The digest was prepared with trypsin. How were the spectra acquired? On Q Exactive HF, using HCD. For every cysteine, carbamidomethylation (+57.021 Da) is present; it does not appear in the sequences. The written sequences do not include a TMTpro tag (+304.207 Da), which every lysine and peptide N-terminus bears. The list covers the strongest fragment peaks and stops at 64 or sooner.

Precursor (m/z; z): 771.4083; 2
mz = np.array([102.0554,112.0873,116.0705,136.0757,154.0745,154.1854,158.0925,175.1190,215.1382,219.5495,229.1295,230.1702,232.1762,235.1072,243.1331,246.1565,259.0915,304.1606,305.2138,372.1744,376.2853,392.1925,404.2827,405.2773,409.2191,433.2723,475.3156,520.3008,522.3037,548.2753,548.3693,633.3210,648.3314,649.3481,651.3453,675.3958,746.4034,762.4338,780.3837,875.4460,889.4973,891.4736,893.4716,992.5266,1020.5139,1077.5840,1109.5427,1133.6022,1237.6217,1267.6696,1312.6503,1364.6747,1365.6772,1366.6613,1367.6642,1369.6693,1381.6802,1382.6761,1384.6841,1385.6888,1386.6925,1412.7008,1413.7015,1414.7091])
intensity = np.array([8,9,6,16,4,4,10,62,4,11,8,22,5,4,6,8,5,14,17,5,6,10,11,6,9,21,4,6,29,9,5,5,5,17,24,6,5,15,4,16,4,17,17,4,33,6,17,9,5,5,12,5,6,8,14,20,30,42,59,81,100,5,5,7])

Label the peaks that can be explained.
* 175.1190 = y(1)+ +R
* 246.1565 = y(2)+ +A
* 409.2191 = y(3)+ +Y
* 522.3037 = y(4)+ +I
* 651.3453 = y(5)+ +E
* 780.3837 = y(6)+ +E
* 893.4716 = y(7)+ +L
* 1109.5427 = y(9)+ +SE
* 433.2723 = b(1)+ +Q
* 520.3008 = b(2)+ +S
* 649.3481 = b(3)+ +E
* 762.4338 = b(4)+ +L
* 891.4736 = b(5)+ +E
* 1020.5139 = b(6)+ +E
* 1133.6022 = b(7)+ +I
* 158.0925 = y(1)-NH3+
* 229.1295 = y(2)-NH3+
* 392.1925 = y(3)-NH3+
* 405.2773 = a(1)+
* 992.5266 = a(6)+
* 372.1744 = int. ELE
* 102.0554 = imm E
* 112.0873 = imm R-NH3
* 136.0757 = imm Y
* 305.2138 = intact tag

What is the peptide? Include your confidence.
QSELEEIYAR (very high)
Likely also present: VAEAVDKDELTVEER [z=3] - y(2)+ 304.1606, y(5)+ 633.3210, b(4)+ 675.3958, y(6)+ 746.4034, y(7)+ 875.4460, b(6)+ 889.4973